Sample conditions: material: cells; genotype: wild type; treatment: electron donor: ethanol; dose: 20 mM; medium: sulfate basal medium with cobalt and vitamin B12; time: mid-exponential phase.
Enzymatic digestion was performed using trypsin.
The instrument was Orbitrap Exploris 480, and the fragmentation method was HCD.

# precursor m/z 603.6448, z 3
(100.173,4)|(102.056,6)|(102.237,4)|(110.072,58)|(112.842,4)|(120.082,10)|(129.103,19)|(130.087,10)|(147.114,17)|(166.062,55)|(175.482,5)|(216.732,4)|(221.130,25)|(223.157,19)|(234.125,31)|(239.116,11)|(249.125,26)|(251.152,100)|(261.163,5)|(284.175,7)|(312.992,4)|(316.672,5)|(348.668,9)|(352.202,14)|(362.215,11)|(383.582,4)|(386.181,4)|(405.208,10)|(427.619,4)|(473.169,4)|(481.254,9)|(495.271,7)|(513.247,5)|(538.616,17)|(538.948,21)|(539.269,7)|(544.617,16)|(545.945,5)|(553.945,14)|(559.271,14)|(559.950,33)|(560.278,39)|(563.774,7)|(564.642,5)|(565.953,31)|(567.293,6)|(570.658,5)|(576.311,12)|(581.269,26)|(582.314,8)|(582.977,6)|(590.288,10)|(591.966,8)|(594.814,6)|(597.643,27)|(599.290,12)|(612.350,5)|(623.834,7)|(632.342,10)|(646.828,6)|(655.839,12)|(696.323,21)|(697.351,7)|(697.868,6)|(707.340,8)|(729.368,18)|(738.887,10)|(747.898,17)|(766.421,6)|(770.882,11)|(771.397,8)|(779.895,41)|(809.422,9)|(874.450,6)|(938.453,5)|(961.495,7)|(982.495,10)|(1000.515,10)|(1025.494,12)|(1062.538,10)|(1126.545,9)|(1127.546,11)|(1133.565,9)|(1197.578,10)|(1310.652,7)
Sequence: IHTFLATSELHM(ox)QHK (confidence 0.99)
Modifications: oxidation on M12; Molecular formula: C80H125N23O23S; Calculated monoisotopic mass: 1807.9039 Da; Intensity explained: 63%; Neutral mass: 1807.913 Da; Stretches of unproven order: M12-Q13
Ion assignments:
- 102.06: immonium E
- 110.07: immonium H
- 120.08: immonium F
- 129.10: y1-18
- 130.09: y1-17
- 147.11: y1
- 221.13: internal-TF-28
- 223.16: a2
- 239.12: internal-HT
- 249.13: internal-TF
- 251.15: b2
- 261.16: internal-FL
- 284.18: y2
- 316.67: y5-64^2+
- 348.67: y5^2+
- 352.20: b3
- 405.21: y6^2+
- 481.25: b4-18
- 495.27: y4-64
- 513.25: y8^2+
- 559.27: y4
- 563.77: y9^2+
- 565.95: y14^3+
- 567.29: y10-64^2+
- 582.31: parent-64^3+
- 590.29: y10-18^2+
- 597.64: parent-18^3+
- 599.29: y10^2+
- 612.35: b5
- 623.83: y11-64^2+
- 646.83: y11-18^2+
- 655.84: y11^2+
- 696.32: y5
- 729.37: y12^2+
- 747.90: y13-64^2+
- 766.42: b7-18
- 770.88: y13-18^2+
- 779.90: y13^2+
- 809.42: y6
- 938.45: y7
- 961.50: y8-64
- 982.50: b9-18
- 1000.52: b9
- 1025.49: y8
- 1062.54: y9-64
- 1126.55: y9
- 1127.55: y9 isotope
- 1197.58: y10
- 1310.65: y11